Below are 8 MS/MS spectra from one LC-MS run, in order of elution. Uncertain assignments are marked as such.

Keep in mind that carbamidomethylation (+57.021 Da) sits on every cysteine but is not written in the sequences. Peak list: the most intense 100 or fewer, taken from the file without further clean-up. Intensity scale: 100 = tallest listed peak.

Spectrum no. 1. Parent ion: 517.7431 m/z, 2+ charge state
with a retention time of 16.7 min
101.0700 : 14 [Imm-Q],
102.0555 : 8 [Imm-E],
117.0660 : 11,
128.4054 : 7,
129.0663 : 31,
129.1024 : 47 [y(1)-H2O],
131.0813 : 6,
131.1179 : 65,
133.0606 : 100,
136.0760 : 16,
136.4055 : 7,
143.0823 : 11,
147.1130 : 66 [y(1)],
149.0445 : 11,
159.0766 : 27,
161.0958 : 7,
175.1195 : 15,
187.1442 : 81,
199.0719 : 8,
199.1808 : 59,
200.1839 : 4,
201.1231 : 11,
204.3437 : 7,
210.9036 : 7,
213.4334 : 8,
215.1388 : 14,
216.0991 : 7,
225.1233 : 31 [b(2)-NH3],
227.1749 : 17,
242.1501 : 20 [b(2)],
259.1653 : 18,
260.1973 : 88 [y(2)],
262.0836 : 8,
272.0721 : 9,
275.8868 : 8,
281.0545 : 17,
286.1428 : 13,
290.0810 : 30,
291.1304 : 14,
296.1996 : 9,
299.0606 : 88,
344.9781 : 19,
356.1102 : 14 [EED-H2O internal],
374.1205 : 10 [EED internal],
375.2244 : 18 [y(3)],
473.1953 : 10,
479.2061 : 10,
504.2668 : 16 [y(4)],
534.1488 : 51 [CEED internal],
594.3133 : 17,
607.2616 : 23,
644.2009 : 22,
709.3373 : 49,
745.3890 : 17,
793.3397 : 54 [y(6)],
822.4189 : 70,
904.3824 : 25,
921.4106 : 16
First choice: LQCEEDLK
Assignment confidence: 0.95
Modified residues: only the fixed ones
Mass error: -3.2 ppm
Measured neutral mass: 1033.472 Da

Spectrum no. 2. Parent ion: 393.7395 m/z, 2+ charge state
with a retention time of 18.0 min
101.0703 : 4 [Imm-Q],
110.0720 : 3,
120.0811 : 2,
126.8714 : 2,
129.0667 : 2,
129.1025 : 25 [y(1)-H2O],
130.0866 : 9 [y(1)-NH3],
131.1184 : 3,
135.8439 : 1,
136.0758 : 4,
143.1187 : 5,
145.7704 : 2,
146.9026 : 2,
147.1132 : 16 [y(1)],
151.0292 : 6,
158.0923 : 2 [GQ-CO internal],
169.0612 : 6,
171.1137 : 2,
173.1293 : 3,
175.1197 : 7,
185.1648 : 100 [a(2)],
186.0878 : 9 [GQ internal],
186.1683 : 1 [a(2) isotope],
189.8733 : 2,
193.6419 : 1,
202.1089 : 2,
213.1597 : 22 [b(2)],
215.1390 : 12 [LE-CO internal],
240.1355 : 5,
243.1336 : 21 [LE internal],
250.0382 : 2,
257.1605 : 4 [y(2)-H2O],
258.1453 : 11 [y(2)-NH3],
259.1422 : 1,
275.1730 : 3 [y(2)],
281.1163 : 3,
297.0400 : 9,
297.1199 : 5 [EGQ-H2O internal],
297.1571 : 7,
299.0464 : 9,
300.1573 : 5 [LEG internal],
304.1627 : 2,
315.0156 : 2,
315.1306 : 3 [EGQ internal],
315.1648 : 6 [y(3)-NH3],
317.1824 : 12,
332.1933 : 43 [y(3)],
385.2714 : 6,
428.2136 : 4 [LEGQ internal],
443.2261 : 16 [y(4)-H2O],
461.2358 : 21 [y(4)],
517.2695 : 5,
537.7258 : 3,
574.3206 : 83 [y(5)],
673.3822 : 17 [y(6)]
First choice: LVLEGQK
Assignment confidence: 0.95
Modified residues: none
Mass error: -0.3 ppm
Measured neutral mass: 785.464 Da

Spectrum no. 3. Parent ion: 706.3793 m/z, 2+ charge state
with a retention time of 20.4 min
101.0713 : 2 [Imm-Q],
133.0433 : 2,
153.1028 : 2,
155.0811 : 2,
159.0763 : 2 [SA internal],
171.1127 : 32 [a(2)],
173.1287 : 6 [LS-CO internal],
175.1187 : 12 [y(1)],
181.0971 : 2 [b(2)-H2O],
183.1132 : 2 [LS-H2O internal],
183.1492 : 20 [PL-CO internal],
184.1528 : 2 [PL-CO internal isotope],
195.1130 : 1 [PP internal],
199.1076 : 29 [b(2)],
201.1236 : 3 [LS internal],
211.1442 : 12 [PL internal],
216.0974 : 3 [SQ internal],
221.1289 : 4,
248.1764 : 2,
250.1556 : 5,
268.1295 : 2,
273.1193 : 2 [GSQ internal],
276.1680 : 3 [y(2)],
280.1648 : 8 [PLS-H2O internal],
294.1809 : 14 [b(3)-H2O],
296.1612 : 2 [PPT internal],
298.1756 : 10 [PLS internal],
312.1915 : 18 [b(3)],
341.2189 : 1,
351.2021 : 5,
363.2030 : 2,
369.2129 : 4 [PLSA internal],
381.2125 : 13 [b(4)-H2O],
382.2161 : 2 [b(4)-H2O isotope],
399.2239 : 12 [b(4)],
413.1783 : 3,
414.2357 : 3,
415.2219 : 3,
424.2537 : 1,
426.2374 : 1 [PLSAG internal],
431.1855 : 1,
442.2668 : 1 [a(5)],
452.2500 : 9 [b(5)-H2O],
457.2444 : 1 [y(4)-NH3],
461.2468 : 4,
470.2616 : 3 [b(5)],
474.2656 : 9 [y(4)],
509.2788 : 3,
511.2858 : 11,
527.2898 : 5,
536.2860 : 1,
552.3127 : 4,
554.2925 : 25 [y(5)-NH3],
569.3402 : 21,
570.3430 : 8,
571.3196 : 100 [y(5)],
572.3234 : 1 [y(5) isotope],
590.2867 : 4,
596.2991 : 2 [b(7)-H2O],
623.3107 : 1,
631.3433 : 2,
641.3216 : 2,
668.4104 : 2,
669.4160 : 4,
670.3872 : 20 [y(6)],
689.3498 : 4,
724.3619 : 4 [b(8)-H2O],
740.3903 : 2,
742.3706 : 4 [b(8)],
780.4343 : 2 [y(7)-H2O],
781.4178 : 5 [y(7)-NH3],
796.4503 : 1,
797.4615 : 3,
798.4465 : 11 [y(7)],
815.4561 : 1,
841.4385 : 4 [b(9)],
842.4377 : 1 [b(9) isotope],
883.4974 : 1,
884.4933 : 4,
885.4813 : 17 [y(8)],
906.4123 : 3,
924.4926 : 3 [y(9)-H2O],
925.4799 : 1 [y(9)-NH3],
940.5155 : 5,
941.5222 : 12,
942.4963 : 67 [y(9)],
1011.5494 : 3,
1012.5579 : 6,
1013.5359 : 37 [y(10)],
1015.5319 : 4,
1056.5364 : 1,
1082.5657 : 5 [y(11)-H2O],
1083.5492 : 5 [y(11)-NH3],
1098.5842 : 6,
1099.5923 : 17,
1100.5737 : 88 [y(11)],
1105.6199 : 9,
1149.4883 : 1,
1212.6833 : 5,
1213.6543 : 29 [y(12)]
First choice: TPLSAGSQVPPTTR
Assignment confidence: 0.99
Modified residues: none
Mass error: -1.9 ppm
Measured neutral mass: 1410.744 Da

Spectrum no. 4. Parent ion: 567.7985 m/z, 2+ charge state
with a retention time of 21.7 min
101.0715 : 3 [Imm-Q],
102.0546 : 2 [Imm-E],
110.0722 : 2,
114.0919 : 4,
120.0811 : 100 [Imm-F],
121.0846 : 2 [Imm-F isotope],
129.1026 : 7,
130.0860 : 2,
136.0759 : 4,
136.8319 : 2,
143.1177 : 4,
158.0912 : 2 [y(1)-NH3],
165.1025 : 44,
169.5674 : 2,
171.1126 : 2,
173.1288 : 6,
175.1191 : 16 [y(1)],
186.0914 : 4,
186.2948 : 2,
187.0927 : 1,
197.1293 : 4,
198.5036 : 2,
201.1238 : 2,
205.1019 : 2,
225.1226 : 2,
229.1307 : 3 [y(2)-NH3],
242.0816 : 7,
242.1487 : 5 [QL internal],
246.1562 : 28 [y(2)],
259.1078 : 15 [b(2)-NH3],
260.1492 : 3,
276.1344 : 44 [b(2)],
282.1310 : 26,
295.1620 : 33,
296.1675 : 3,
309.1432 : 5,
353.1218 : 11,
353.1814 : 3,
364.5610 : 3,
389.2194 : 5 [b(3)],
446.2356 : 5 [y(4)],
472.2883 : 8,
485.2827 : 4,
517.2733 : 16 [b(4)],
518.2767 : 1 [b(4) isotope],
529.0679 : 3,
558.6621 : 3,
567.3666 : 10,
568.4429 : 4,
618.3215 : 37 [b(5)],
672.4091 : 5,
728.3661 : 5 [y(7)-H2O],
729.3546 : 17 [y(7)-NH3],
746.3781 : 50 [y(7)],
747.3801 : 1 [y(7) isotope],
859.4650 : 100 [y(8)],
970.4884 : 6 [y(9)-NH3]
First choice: FQLQTAAEAR
Assignment confidence: 0.99
Modified residues: none
Mass error: -0.4 ppm
Measured neutral mass: 1133.582 Da

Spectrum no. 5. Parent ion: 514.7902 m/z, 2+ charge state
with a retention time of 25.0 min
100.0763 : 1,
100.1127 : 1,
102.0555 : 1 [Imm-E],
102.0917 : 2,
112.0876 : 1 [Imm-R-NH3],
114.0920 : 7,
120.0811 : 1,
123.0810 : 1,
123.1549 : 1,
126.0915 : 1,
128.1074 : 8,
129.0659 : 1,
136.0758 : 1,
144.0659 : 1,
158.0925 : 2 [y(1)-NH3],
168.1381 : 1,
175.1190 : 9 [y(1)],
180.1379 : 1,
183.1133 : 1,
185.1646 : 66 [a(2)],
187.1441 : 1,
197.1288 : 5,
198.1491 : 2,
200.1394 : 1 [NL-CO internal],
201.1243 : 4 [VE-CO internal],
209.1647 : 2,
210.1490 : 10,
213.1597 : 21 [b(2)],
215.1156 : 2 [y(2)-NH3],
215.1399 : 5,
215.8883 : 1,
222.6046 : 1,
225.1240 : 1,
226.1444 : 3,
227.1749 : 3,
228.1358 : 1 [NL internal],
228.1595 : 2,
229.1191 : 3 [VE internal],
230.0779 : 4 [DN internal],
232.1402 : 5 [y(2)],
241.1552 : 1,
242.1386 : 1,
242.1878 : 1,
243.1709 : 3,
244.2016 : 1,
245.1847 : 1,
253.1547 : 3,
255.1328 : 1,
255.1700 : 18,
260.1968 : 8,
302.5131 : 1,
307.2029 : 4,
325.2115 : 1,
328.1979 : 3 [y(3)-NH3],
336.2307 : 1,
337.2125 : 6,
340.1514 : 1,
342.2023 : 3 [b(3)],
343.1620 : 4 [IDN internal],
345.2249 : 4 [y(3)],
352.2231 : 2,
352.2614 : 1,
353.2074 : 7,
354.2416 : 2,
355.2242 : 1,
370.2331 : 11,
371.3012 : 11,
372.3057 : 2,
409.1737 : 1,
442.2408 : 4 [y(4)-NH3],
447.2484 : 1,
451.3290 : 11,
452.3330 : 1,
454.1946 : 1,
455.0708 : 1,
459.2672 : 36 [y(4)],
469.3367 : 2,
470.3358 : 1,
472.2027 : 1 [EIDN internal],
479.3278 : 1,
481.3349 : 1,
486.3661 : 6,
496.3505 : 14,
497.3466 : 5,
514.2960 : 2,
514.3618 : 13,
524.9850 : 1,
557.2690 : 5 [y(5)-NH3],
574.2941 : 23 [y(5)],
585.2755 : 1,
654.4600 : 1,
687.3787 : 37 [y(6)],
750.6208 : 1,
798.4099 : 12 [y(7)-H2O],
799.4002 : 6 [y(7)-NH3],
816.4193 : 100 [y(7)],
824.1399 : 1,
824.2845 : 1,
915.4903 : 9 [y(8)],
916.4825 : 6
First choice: LVEIDNLGR
Assignment confidence: 0.99
Modified residues: none
Mass error: -0.4 ppm
Measured neutral mass: 1027.566 Da

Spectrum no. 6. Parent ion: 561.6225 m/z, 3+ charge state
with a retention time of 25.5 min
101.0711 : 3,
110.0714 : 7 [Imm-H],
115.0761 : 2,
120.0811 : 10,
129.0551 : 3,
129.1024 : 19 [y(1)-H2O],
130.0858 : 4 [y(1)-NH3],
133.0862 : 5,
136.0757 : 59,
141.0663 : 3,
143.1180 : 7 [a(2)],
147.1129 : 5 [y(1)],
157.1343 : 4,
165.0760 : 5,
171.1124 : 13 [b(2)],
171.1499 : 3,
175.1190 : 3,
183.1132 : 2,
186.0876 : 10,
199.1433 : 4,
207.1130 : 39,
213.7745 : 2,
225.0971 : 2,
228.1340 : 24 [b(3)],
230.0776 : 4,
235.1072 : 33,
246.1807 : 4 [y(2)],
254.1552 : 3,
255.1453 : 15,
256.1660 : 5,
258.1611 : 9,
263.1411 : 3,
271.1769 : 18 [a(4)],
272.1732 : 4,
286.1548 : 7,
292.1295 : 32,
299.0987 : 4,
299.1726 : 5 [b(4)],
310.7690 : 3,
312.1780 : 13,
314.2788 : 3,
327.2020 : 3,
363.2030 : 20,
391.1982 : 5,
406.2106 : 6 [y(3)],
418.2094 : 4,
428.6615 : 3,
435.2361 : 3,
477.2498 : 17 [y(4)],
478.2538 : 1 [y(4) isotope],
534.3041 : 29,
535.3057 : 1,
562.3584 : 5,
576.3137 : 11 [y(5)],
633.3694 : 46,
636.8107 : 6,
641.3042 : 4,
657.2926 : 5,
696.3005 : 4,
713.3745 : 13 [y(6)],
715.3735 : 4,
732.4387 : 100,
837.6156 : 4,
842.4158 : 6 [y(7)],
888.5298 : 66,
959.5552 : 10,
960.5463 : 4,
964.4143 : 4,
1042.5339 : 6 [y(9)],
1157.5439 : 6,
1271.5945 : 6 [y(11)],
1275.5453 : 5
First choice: LGGAINDSLEHVACVK
Assignment confidence: 0.99
Modified residues: only the fixed ones
Mass error: -0.1 ppm
Measured neutral mass: 1681.846 Da

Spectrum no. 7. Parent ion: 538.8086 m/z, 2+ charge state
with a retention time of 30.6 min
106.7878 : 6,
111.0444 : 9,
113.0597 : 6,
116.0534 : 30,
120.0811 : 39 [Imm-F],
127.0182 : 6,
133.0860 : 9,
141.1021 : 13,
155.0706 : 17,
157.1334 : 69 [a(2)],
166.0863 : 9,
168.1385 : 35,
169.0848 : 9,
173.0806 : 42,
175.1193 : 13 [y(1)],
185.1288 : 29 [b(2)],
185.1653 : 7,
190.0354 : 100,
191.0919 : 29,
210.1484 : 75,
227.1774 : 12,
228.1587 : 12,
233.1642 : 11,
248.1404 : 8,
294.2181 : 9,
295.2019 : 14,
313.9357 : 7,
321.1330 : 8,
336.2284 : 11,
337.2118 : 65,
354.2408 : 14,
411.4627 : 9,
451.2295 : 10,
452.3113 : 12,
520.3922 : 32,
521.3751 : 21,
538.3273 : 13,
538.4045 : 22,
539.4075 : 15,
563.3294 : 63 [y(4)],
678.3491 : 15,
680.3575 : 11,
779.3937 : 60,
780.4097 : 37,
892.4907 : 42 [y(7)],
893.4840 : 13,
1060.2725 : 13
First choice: ALLTDQFLR
Assignment confidence: 0.90
Modified residues: none
Mass error: +0.0 ppm
Measured neutral mass: 1075.603 Da

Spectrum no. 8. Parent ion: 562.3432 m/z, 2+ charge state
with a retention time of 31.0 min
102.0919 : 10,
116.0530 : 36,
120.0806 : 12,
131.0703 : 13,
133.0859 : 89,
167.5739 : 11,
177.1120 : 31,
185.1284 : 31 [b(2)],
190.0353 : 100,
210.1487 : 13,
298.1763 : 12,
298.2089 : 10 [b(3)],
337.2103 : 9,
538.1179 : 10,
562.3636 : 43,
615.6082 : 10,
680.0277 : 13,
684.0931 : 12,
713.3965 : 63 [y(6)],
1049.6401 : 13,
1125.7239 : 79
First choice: IALLPLEQAR
Assignment confidence: 0.60
Competing matches: something unlisted, probability 0.40
Measured neutral mass: 1122.672 Da

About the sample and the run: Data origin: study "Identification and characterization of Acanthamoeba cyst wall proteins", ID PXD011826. Taxon: Acanthamoeba castellanii str. Neff. Conditions of this sample: strain: Neff; material: purified mature cyst walls. The protease here was trypsin.